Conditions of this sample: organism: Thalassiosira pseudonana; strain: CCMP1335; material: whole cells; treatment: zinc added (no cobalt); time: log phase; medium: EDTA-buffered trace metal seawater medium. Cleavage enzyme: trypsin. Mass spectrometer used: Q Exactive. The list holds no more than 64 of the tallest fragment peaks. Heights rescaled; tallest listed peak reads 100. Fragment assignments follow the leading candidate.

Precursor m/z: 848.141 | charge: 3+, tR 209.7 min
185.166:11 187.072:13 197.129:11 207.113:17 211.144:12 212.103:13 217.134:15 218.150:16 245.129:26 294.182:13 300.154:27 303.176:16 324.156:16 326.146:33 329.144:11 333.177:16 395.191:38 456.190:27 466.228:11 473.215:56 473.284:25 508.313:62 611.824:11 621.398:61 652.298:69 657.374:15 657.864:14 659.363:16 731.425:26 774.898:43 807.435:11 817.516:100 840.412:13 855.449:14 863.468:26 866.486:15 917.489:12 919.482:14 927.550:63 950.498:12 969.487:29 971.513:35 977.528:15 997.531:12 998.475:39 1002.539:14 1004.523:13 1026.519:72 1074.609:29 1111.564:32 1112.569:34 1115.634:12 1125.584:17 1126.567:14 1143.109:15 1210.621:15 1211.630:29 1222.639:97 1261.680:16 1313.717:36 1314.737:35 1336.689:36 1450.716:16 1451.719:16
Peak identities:
218.150: y2
333.177: y3
731.425: y7
927.550: y9
1074.609: y10
211.144: b2
508.313: b5
621.398: b6
817.516: b8
1313.717: y13-H2O
294.182: int(PVP)
324.156: int(PPE)
329.144: int(AAAD)
395.191: int(PPEA)
466.228: int(PPEAA)
Likeliest peptide: IPPTVIPVPPEAAADFPVSLVVDAK - probable, 90%
Chemical formula: C120H192N26O34
Theoretical neutral mass: 2541.4094 Da
Bonds covered: 9 of 24
Protein: Clathrin heavy chain (CHC, B8C8U9)
Location: 245-269
Precursor neutral mass: 2541.401 Da
Stretches of unproven order: I1-P2, P3-V5, P7-V8, P9-D15, P17-V18, S19-V22, A24-K25